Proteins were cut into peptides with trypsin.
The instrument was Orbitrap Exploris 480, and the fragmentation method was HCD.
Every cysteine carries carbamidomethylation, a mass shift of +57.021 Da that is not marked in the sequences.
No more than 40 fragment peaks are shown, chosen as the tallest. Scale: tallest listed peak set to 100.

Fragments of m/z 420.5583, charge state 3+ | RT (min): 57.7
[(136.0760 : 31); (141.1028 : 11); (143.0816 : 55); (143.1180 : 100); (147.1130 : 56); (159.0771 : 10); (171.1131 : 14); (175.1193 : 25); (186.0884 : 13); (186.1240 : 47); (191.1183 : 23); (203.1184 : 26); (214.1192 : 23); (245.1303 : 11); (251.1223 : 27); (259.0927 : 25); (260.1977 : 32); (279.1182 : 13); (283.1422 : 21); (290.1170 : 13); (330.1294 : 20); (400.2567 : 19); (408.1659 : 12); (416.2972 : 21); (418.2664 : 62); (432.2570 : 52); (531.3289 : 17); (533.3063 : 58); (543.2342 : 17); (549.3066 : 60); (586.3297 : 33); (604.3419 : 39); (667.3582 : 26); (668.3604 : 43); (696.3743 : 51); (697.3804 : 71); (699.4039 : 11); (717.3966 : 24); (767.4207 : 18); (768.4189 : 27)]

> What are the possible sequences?
* NVEEAIATGTVR 99%

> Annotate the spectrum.
- 533.3063: y5
- 432.2570: y4
- 186.1240: a2
- 604.3419: y6
- 586.3297: y6-H2O
- 175.1193: y1
- 214.1192: b2
- 330.1294: internal-EEA